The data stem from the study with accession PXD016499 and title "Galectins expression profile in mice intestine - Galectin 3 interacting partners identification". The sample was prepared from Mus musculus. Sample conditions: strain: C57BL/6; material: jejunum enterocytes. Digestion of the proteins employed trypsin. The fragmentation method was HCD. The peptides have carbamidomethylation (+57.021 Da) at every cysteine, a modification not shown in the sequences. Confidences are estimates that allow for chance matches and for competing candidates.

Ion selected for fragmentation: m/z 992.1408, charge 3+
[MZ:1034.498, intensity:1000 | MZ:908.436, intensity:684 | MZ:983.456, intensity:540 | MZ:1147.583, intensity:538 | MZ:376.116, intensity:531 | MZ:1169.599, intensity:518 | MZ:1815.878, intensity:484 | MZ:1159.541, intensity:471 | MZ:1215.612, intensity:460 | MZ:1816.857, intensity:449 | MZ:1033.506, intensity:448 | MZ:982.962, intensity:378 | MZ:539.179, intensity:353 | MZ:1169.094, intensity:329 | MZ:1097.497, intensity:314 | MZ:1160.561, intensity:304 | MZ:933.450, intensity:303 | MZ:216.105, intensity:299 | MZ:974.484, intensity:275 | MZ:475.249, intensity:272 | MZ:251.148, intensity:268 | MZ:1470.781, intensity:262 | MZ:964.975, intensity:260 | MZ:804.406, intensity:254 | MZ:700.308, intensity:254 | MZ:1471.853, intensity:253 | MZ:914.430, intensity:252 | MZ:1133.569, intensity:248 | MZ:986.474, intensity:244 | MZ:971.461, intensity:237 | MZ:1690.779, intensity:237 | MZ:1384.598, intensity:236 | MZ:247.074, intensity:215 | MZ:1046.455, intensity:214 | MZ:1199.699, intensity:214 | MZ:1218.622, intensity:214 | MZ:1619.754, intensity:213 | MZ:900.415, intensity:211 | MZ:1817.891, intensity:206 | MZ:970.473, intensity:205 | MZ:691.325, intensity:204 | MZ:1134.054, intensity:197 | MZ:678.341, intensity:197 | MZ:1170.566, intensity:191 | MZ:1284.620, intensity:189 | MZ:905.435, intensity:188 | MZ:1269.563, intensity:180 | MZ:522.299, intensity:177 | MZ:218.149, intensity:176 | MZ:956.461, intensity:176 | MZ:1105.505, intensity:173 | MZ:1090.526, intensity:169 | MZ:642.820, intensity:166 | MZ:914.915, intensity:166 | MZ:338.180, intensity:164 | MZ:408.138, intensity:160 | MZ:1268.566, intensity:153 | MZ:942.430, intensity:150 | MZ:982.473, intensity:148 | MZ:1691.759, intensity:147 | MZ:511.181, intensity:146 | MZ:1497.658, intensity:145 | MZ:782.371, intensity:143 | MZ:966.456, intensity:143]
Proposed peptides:
1) MDEYVASLHLPTFDAHLTELTDEQAK - 0.99
Elemental formula: C131H200N32O45S; Calculated monoisotopic mass: 2973.4066 Da; Matched intensity: 58%; Bond coverage: 17 of 25; Protein: Putative adenosylhomocysteinase 3 (Ahcyl2, Q68FL4); Position in protein: 571-596; Organism: Mus musculus
Peak labels:
1034.50 y9
908.44 y16 2+
1147.58 y10
376.12 b3
1169.60 y21 2+ isotope
1815.88 y16
1159.54 b10
1033.51 y18 2+
539.18 b4
1169.09 y21 2+
1160.56 y21-NH3 2+
933.45 y8
475.25 y4
251.15 internal LH
964.98 y17 2+
804.41 y7
914.43 b16 2+
1133.57 y20 2+
986.47 p-NH3 3+
1690.78 b15
247.07 b2
1046.46 b9
1218.62 y22 2+
1619.75 b14
691.33 y6
678.34 y12 2+
218.15 y2
956.46 y17-NH3 2+
642.82 y11 2+
338.18 internal SLH
408.14 internal DEY
511.18 a4